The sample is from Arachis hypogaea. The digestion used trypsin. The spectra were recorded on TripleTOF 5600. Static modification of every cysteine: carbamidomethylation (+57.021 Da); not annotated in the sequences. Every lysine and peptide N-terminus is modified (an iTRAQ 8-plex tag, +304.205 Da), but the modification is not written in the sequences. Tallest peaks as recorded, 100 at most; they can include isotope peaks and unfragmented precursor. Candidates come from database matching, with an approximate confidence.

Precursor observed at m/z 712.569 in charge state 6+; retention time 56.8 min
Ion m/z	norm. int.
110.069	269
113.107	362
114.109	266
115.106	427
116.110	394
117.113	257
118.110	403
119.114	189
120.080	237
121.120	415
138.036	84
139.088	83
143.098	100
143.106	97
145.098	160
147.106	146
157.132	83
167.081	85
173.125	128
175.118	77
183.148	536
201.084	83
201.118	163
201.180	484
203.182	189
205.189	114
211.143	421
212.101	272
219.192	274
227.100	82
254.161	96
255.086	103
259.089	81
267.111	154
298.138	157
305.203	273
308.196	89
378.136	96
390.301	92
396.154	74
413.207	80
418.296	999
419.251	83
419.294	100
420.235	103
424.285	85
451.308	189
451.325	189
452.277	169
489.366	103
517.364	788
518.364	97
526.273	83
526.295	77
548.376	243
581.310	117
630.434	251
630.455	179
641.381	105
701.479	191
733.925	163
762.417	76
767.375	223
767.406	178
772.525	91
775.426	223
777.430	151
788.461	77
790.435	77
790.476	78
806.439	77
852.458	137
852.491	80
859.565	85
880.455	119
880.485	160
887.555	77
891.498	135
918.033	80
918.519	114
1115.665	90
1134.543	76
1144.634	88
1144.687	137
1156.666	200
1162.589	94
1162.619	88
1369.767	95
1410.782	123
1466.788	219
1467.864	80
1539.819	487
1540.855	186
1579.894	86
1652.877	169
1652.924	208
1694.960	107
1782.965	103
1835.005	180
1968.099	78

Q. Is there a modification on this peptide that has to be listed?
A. No, none.

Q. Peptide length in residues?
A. Residue count: 34.

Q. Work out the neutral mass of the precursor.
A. Evaluating 6 × (m/z − 1.00728) gives 4269.370 Da.

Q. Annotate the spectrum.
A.
451.325 → y1
548.376 → y2
1156.666 → y7
419.251 → y8(3+)
1369.767 → y9
733.925 → y10(2+)
1579.894 → y11
790.476 → y11(2+)
1694.960 → y12
891.498 → y13(2+)
418.296 → b1
517.364 → b2
630.455 → b3
701.479 → b4
772.525 → b5
859.565 → b6
1144.687 → b9
641.381 → b10(2+)
1410.782 → b11
1539.819 → b12
1652.924 → b13
788.461 → y4-H2O
1144.634 → y18-NH3(2+)
1835.005 → b15-H2O
918.033 → b15-H2O(2+)
390.301 → a1
489.366 → a2
298.138 → internal AEP
396.154 → internal EHE
413.207 → internal SDLP
110.069 → imm(H)
113.107 → reporter ion
114.109 → reporter ion
115.106 → reporter ion
116.110 → reporter ion
117.113 → reporter ion
118.110 → reporter ion
119.114 → reporter ion
121.120 → reporter ion
518.364 → b2 13C

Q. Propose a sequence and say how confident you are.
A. IVLAASGVEHEELLSIAEPLLSDLPNVPRPEEPK, probability 99%

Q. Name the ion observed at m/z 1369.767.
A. mz=1369.767; ion=y9; description=the last 9 residues (NVPRPEEPK), charge 1+